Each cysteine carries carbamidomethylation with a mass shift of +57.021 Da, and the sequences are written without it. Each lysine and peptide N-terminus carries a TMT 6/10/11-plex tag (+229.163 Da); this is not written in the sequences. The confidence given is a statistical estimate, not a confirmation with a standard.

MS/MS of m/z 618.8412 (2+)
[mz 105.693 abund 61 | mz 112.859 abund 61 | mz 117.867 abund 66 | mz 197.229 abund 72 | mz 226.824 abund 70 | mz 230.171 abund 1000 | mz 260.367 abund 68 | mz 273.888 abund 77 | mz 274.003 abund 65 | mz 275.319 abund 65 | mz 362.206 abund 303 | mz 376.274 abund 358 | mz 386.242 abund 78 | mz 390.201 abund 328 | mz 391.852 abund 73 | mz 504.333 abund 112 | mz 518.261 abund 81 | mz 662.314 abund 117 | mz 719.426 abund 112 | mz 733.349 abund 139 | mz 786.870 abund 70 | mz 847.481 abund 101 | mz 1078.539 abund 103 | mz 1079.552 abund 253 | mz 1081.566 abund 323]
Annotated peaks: 376.274 y1 +K; 504.333 y2 +Q; 719.426 y5 +GSA; 847.481 y6 +Q; 390.201 b1 +C; 518.261 b2 +Q; 662.314 b4 +GS; 733.349 b5 +A; 362.206 a1; 230.171 cleaved tag
Sequence: CQGSAQK
Est. probability: 99%
PTMs: only the fixed ones | Chemical formula: C45[13C]8H91N13[15N]2O16S | Share of listed intensity explained: 64% | Cleavages seen: 5 of 6 | From protein: E3 ubiquitin-protein ligase TRIM38 (TRIM38, O00635)

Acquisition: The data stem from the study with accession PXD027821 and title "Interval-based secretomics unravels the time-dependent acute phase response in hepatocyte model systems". Material from Homo sapiens was analysed. The sample: material: secretome (cell culture supernatant). Digested with trypsin. Instrument: Q Exactive.